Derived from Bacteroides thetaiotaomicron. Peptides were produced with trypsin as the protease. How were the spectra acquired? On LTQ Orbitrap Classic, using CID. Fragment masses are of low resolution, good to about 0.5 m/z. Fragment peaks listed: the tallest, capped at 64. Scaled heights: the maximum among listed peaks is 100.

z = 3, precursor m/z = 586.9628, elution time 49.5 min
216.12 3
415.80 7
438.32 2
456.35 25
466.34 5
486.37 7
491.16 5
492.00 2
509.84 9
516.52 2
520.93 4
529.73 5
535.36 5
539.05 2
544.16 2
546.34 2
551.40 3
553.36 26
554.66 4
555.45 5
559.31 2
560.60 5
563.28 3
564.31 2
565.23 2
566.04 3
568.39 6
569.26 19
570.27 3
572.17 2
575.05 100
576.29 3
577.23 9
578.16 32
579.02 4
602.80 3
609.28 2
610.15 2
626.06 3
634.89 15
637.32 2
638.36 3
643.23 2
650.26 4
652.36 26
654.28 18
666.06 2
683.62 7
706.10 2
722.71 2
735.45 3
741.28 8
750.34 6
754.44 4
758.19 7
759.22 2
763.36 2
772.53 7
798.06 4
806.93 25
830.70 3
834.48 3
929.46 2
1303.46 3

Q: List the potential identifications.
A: SQFQYSSTM(+15.99)QVPVLK (prob. 0.99)

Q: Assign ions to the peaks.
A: 216.12 b2, 415.80 y7²⁺, 456.35 y4, 466.34 y8²⁺, 491.16 b4, 492.00 b4 13C, 509.84 y9²⁺, 529.73 b9-H2O²⁺, 553.36 y10²⁺, 555.45 y5, 602.80 b10²⁺, 634.89 y11²⁺, 637.32 b5-NH3, 652.36 b11²⁺, 654.28 b5, 683.62 y6, 741.28 b6, 750.34 b13²⁺, 772.53 y13²⁺, 798.06 b14-H2O²⁺, 806.93 b14²⁺, 929.46 b8, 1303.46 b11

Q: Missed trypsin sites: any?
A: Zero.

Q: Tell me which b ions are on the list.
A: b2, b4, b5, b6, b8, b10, b11, b13 and b14.

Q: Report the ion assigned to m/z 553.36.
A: m/z 553.36, ion y10²⁺, the last 10 residues (SSTMQVPVLK), charge 2+.